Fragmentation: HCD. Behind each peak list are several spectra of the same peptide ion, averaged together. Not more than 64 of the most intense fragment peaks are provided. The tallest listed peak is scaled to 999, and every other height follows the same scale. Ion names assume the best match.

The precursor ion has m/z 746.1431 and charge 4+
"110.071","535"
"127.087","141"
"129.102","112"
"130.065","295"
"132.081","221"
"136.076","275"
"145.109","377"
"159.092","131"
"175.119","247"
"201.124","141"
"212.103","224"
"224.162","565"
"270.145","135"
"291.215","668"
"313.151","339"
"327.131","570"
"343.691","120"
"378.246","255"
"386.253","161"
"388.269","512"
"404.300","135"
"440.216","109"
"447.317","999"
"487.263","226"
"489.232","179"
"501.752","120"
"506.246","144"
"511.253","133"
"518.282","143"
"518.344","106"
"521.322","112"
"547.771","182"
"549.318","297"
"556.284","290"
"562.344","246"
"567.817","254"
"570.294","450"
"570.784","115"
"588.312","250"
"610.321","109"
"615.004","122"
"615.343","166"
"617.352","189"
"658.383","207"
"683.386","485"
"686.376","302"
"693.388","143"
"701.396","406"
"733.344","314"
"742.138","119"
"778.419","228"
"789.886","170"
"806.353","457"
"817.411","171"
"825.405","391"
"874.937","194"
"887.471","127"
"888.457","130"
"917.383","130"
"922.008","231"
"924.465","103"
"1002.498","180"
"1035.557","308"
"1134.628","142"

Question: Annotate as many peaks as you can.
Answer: 175.119 = y1 +R; 447.317 = y2 +K(+144.10); 224.162 = y2++; 562.344 = y3 +D; 778.419 = y5 +TD; 1035.557 = y8 +GSI; 518.282 = y8++; 1134.628 = y9 +V; 567.817 = y9++; 617.352 = y10++ +V; 922.008 = y16++; 615.004 = y16+++; 386.253 = b2 +(+144.10)-LQ; 549.318 = b3 +Y; 686.376 = b4 +H; 343.691 = b4++; 817.411 = b5 +M; 888.457 = b6 +A; 1002.498 = b7 +N; 501.752 = b7++; 733.344 = b11++; 489.232 = b11+++; 789.886 = b12++ +I; 825.405 = b13++ +A; 874.937 = b14++ +V; 924.465 = b15++ +V; 521.322 = a3; 658.383 = a4; 201.124 = internal SI; 212.103 = internal PN; 327.131 = internal PND; 440.216 = internal PNDI; 511.253 = internal PNDIA; 610.321 = internal PNDIAV; 110.071 = imm H; 136.076 = imm Y; 145.109 = tag ion; 615.343 = y16+++ M+1

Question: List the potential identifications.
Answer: (+144.10)-LQYHMANHPNDIAVVVGSITDDK(+144.10)R (prob. 0.99)

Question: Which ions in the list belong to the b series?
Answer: b2, b3, b4, b5, b6, b7, b11, b12, b13, b14 and b15.

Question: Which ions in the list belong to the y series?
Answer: y1, y2, y3, y5, y8, y9, y10 and y16.

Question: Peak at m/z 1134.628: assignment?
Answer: You are looking at y9 at m/z 1134.628, which corresponds to the last 9 residues (VGSITDDKR), charge 1+.